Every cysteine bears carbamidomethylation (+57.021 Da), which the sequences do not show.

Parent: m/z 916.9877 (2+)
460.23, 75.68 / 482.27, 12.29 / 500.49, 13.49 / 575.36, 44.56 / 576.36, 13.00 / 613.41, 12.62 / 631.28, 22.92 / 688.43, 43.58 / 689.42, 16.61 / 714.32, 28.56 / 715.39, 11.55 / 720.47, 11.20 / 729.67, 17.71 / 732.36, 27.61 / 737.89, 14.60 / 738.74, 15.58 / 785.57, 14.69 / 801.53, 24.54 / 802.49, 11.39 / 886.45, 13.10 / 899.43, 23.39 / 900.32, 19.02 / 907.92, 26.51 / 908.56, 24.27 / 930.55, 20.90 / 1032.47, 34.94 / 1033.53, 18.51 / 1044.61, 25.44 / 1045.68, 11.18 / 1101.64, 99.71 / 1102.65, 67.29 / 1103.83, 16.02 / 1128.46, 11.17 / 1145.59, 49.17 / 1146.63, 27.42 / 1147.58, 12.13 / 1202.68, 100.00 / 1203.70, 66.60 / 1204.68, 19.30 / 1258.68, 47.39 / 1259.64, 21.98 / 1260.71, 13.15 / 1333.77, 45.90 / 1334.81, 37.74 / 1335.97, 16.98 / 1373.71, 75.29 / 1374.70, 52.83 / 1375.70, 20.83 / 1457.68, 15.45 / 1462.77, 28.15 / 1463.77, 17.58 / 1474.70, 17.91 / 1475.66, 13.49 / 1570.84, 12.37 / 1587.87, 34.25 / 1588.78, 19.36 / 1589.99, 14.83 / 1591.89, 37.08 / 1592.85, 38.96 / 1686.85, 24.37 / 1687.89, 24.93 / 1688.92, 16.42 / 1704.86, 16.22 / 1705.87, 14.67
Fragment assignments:
m/z 460.23: y4
m/z 482.27: b4-H2O
m/z 575.36: y5
m/z 576.36: y5 M+1
m/z 613.41: b5-H2O
m/z 631.28: b5
m/z 688.43: y6
m/z 689.42: y6 M+1
m/z 714.32: b6-H2O
m/z 732.36: b6
m/z 737.89: b13²⁺
m/z 801.53: y7
m/z 802.49: y7 M+1
m/z 886.45: b8-NH3
m/z 907.92: precursor-H2O²⁺
m/z 930.55: y8
m/z 1032.47: b9
m/z 1033.53: b9 M+1
m/z 1044.61: y9
m/z 1045.68: y9 M+1
m/z 1101.64: y10
m/z 1102.65: y10 M+1
m/z 1128.46: b10-NH3
m/z 1145.59: b10
m/z 1146.63: b10 M+1
m/z 1202.68: y11
m/z 1203.70: y11 M+1
m/z 1258.68: b11
m/z 1259.64: b11 M+1
m/z 1333.77: y12
m/z 1334.81: y12 M+1
m/z 1373.71: b12
m/z 1374.70: b12 M+1
m/z 1457.68: b13-NH3
m/z 1462.77: y13
m/z 1463.77: y13 M+1
m/z 1474.70: b13
m/z 1475.66: b13 M+1
m/z 1570.84: b14-NH3
m/z 1587.87: b14
m/z 1588.78: b14 M+1
m/z 1591.89: y14
m/z 1592.85: y14 M+1
m/z 1686.85: b15
m/z 1704.86: y15
m/z 1705.87: y15 M+1
Ranked matches: {"KLEEMTGNEIIDTIVK": "very strong"}
Mods: none; Formula: C79H137N19O28S; Calculated mass: 1831.9601 Da; Taxon: Thermaerobacillus caldiproteolyticus; Measured neutral mass: 1831.961 Da; Order not fixed by the main ion series: none

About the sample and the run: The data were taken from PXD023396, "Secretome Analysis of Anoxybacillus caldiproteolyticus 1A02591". The sample was obtained from Thermaerobacillus caldiproteolyticus. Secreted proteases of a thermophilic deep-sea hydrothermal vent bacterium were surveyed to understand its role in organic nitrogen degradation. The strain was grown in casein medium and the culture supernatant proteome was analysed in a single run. Culture supernatant after 12 h at 55°C in casein medium; proteins precipitated with TCA/acetone, denatured in guanidine-HCl, reduced, alkylated, trypsin digested, ZipTip C18 desalted; LC-MS/MS on LTQ Orbitrap Elite. Cleaved with trypsin. Instrument = LTQ Orbitrap Elite; fragmentation = CID. Fragments were measured at unit resolution, so match them within 0.5 m/z.